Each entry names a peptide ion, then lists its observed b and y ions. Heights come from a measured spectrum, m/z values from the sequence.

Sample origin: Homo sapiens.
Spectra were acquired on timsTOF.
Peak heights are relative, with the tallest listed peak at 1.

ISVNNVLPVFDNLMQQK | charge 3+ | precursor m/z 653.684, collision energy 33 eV
BEGIN PEAKS
  275.17 (0.062) y2+
  300.19 (0.029) b3+
  324.18 (0.138) y5++
  381.20 (0.069) y6++
  403.23 (0.186) y3+
  414.23 (0.216) b4+
  438.72 (0.057) y7++
  512.25 (0.247) y8++
  528.28 (0.747) b5+
  534.27 (0.807) y4+
  561.78 (0.141) y9++
  610.31 (0.939) y10++
  627.35 (1.000) b6+
  647.35 (0.261) y5+
  666.85 (0.223) y11++
  740.43 (0.721) b7+
  761.40 (0.520) y6+
  837.48 (0.088) b8+
  876.42 (0.874) y7+
  936.55 (0.267) b9+
  1023.49 (0.932) y8+
  1083.62 (0.035) b10+
  1122.56 (0.297) y9+
  1198.65 (0.068) b11+
  1219.61 (0.791) y10+
  1312.69 (0.036) b12+
  1332.70 (0.055) y11+
  1425.77 (0.039) b13+
  1431.77 (0.024) y12+
  1545.81 (0.029) y13+
END PEAKS

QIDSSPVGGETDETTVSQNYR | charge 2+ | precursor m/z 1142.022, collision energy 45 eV
BEGIN PEAKS
  338.18 (0.473) y2+
  357.18 (0.183) b3+
  444.21 (0.302) b4+
  531.24 (0.568) b5+
  580.28 (0.479) y4+
  667.32 (1.000) y5+
  727.36 (0.373) b7+
  766.38 (0.183) y6+
  867.43 (0.272) y7+
  970.45 (0.183) b10+
  1071.50 (0.408) b11+
  1186.52 (0.426) b12+
  1212.55 (0.308) y10+
  1313.60 (0.592) y11+
  1556.68 (0.219) y14+
END PEAKS

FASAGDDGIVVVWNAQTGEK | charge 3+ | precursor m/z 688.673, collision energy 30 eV
BEGIN PEAKS
  467.22 (0.548) y8++
  615.83 (0.945) y11++
  672.37 (0.445) y12++
  815.91 (0.706) y15++
  834.36 (0.671) b9+
  844.42 (0.473) y16++
  923.45 (0.801) y18++
  933.43 (0.651) b10+
  933.44 (1.000) y8+
  1032.50 (0.658) b11+
  1032.51 (0.459) y9+
  1131.57 (0.500) b12+
  1131.58 (0.596) y10+
  1230.65 (0.253) y11+
END PEAKS

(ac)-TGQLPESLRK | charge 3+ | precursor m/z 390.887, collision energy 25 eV
BEGIN PEAKS
  252.17 (0.519) y4++
  303.21 (0.827) y2+
  316.69 (0.398) y5++
  365.22 (0.401) y6++
  416.30 (0.370) y3+
  485.79 (0.446) y8++
  503.33 (1.000) y4+
  514.30 (0.260) y9++
  539.28 (0.353) b5+
  632.37 (0.346) y5+
  668.33 (0.166) b6+
  755.36 (0.266) b7+
END PEAKS